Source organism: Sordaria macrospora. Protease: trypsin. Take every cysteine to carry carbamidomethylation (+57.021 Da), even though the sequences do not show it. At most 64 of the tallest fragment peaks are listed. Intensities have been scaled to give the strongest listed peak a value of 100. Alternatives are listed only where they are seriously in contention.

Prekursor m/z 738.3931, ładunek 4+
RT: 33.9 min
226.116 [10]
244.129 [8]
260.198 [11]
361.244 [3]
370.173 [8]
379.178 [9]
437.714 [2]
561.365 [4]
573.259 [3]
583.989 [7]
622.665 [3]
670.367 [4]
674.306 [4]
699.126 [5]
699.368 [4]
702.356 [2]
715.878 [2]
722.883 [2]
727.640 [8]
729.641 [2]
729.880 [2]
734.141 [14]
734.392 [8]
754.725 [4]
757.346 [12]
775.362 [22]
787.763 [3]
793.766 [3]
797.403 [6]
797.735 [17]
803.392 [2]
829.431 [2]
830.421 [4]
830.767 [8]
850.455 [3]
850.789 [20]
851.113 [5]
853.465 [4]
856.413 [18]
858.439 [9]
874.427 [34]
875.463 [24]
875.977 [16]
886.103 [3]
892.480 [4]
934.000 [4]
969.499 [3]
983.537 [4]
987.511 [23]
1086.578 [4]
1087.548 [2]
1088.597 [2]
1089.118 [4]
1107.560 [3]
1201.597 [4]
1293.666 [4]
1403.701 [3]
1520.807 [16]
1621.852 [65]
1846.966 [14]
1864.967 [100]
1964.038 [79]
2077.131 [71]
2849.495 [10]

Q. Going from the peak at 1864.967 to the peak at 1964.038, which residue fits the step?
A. The gap equals 99.071 and corresponds to valine (V), which has a residue mass of 99.068.

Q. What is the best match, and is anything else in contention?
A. TGDKGNTTVLVDKTARPGSQAYEVTTIK, 0.99

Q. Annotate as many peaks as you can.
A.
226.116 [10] ?
244.129 [8] internal DK
260.198 [11] y2
361.244 [3] y3
370.173 [8] internal PGSQ
379.178 [9] b8-H2O 2+
437.714 [2] b9 2+
561.365 [4] y5
573.259 [3] b6
583.989 [7] y16 3+
622.665 [3] ?
670.367 [4] ?
674.306 [4] b7
699.126 [5] ?
699.368 [4] ?
702.356 [2] ?
715.878 [2] b14 2+
722.883 [2] ?
727.640 [8] ?
729.641 [2] ?
729.880 [2] ?
734.141 [14] precursor-NH3 4+
734.392 [8] precursor-NH3 4+ 13C
754.725 [4] ?
757.346 [12] b8-H2O
775.362 [22] b8
787.763 [3] ?
793.766 [3] ?
797.403 [6] b23 3+
797.735 [17] ?
803.392 [2] ?
829.431 [2] b16 2+
830.421 [4] b24 3+
830.767 [8] ?
850.455 [3] y24 3+
850.789 [20] ?
851.113 [5] ?
853.465 [4] y7
856.413 [18] b9-H2O
858.439 [9] ?
874.427 [34] b9
875.463 [24] y16 2+
875.977 [16] ?
886.103 [3] ?
892.480 [4] ?
934.000 [4] ?
969.499 [3] b10-H2O
983.537 [4] ?
987.511 [23] b10
1086.578 [4] b11
1087.548 [2] ?
1088.597 [2] y20 2+
1089.118 [4] ?
1107.560 [3] ?
1201.597 [4] b12
1293.666 [4] y12
1403.701 [3] ?
1520.807 [16] y14
1621.852 [65] y15
1846.966 [14] y17-H2O
1864.967 [100] y17
1964.038 [79] y18
2077.131 [71] y19
2849.495 [10] y27

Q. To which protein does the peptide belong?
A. Dipeptidyl-peptidase V (SMACR_04565, A0A8S9A5Q7), residues 122 to 149.

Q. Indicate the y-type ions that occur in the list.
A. y2, y3, y5, y7, y12, y14, y15, y16, y17, y18, y19, y20, y24 and y27.